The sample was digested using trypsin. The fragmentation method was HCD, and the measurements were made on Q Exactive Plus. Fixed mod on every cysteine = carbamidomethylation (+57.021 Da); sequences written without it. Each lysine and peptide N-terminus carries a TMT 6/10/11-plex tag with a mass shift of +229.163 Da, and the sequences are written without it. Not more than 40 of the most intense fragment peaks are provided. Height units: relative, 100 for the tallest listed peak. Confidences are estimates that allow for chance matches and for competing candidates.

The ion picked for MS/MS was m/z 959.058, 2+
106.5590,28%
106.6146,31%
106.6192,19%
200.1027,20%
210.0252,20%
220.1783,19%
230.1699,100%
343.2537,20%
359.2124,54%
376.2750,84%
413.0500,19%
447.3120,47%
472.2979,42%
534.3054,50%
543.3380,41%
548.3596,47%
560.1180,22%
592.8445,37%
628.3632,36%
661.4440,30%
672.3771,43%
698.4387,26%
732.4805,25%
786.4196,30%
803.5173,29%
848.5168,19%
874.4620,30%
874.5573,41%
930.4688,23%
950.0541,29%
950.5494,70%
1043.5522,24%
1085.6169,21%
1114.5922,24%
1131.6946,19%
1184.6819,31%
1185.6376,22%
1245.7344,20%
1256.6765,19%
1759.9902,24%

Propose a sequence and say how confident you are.
ELAENGSIAAALTAK 0.99

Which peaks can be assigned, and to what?
  230.1699 tag ion
  359.2124 b1
  376.2750 y1
  447.3120 y2
  472.2979 b2
  543.3380 b3
  548.3596 y3
  661.4440 y4
  672.3771 b4
  732.4805 y5
  786.4196 b5
  803.5173 y6
  874.5573 y7
  930.4688 b7
  950.0541 p-H2O++
  950.5494 p-NH3++
  1043.5522 b8
  1114.5922 b9
  1131.6946 y10
  1185.6376 b10
  1245.7344 y11
  1256.6765 b11

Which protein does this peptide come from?
Uncharacterized protein (E8L03_10300, A0ABX6NFF3), residues 790 to 804 (shared; other genes: 1).